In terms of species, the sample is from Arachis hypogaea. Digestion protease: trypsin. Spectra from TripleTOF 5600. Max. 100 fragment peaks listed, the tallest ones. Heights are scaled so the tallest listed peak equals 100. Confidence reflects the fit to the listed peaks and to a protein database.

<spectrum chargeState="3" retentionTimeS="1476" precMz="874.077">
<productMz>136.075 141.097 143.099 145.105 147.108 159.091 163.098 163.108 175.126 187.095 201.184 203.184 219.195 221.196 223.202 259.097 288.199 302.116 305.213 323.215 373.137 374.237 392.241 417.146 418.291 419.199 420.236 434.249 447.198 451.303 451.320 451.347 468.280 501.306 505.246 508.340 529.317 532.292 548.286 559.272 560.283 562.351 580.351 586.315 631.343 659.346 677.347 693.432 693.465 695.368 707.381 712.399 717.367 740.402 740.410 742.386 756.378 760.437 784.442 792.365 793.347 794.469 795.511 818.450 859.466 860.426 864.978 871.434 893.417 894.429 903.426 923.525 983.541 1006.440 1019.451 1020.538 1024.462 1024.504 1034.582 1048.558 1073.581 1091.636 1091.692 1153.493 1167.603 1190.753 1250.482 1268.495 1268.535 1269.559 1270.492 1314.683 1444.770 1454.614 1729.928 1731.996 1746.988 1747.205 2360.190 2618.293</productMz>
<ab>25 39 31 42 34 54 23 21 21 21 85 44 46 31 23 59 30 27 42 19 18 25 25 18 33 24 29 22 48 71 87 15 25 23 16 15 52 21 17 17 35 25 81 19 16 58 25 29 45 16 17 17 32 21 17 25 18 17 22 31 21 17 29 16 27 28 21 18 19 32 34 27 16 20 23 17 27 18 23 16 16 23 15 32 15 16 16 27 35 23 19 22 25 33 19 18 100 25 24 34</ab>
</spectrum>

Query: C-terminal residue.
That is lysine (K).

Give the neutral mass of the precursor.
It comes to 2619.209 Da, via (m/z − 1.00728) × 3.

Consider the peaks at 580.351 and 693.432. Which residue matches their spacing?
A difference of 113.081 is observed; it matches leucine or isoleucine (L/I), residue mass 113.084.

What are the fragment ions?
159.091 Imm-W
305.213 intact tag
373.137 internal-QED
392.241 a1
420.236 b1
451.320 y1
562.351 y2-H2O
580.351 y2
677.347 b3
693.432 y3
792.365 b4
893.417 b5
923.525 y5
1006.440 b6-H2O
1024.462 b6
1034.582 y6-NH3
1153.493 b7
1268.535 b8
1454.614 b9

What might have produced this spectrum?
#1 (+304.21)-DQEDTMEDWDQETLEK(+304.21) (confidence 0.99)

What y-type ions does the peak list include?
y1, y2, y3 and y5.